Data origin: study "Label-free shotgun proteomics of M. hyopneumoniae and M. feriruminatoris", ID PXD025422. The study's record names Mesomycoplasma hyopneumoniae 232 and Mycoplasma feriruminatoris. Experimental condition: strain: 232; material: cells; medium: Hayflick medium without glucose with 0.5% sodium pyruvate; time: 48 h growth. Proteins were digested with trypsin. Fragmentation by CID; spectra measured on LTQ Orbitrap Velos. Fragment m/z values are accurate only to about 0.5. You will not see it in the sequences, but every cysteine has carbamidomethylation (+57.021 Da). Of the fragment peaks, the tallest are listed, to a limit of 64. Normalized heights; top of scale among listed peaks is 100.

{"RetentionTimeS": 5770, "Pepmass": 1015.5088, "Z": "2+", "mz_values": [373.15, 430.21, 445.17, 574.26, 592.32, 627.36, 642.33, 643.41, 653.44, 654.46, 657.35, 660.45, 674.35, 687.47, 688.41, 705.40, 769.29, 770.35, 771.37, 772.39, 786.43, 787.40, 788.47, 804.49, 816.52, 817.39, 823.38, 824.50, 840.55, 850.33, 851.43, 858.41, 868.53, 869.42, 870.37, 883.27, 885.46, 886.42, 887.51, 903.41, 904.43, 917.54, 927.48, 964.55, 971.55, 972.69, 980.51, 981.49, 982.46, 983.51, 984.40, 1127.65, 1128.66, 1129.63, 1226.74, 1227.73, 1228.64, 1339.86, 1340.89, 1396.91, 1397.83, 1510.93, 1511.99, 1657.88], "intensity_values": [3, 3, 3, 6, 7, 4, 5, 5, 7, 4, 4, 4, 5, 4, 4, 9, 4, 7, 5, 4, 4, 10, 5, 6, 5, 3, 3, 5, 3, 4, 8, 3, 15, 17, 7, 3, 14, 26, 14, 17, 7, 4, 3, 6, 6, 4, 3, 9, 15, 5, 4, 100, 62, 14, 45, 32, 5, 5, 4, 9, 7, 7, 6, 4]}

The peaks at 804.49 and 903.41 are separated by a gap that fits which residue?
A residue mass of 99.07, that of valine (V), matches the observed gap of 98.92.

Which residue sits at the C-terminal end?
Lysine (K)

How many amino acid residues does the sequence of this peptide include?
The peptide is 17 residues long.

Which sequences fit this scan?
NEEFNGLVIPTYTELYK
Posterior probability: 90%
Lower-ranked matches: NEEFNGLVPITYTELYK (confidence 5%)

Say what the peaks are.
373.15: b3; 653.44: y5; 674.35: b6-17; 786.43: b7-18; 787.40: b7-17; 788.47: b7-17 iso1; 804.49: b7; 816.52: y6; 817.39: y6 iso1; 885.46: b8-18; 886.42: b8-17; 887.51: b8-17 iso1; 903.41: b8; 904.43: b8 iso1; 917.54: y7; 1127.65: y9; 1128.66: y9 iso1; 1226.74: y10; 1227.73: y10 iso1; 1339.86: y11; 1340.89: y11 iso1; 1396.91: y12; 1397.83: y12 iso1; 1510.93: y13; 1511.99: y13 iso1; 1657.88: y14

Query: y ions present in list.
y5, y6, y7, y9, y10, y11, y12, y13 and y14.

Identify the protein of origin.
Lipoprotein (mhp378, Q600S6, Mesomycoplasma hyopneumoniae), residues 513 to 529.

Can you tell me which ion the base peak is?
Ion: y9. m/z: 1127.65. Corresponds to the last 9 residues (IPTYTELYK), charge 1+.

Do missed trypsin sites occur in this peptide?
No.